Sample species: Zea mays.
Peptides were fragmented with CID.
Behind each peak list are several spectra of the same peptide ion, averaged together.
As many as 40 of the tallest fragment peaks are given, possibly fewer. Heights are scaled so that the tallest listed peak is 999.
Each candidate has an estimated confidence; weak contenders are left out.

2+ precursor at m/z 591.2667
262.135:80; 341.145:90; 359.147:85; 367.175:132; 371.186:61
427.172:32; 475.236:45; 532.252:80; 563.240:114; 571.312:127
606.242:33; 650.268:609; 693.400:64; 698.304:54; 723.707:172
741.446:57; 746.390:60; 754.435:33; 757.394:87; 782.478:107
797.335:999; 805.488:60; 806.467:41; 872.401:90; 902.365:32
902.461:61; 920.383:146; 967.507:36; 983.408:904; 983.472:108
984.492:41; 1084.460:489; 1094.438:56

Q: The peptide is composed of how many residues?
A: Residues: 9.

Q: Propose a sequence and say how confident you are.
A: PTWFSWDDK (confidence 99%)

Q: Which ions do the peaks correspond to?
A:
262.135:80 [y2]; 341.145:90 [none]; 359.147:85 [y3-H2O]; 367.175:132 [b3-H2O]; 371.186:61 [none]
427.172:32 [none]; 475.236:45 [none]; 532.252:80 [b4]; 563.240:114 [y4]; 571.312:127 [none]
606.242:33 [none]; 650.268:609 [y5]; 693.400:64 [none]; 698.304:54 [none]; 723.707:172 [none]
741.446:57 [none]; 746.390:60 [none]; 754.435:33 [none]; 757.394:87 [none]; 782.478:107 [none]
797.335:999 [y6]; 805.488:60 [none]; 806.467:41 [none]; 872.401:90 [none]; 902.365:32 [b7-H2O]
902.461:61 [none]; 920.383:146 [b7]; 967.507:36 [none]; 983.408:904 [y7]; 983.472:108 [none]
984.492:41 [none]; 1084.460:489 [y8]; 1094.438:56 [none]

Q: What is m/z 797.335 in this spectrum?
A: m/z 797.335 is due to y6, that is, the last 6 residues (FSWDDK), charge 1+.

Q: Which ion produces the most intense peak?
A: m/z 797.335 is y6: the last 6 residues (FSWDDK), charge 1+.

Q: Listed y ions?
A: y2, y4, y5, y6, y7 and y8.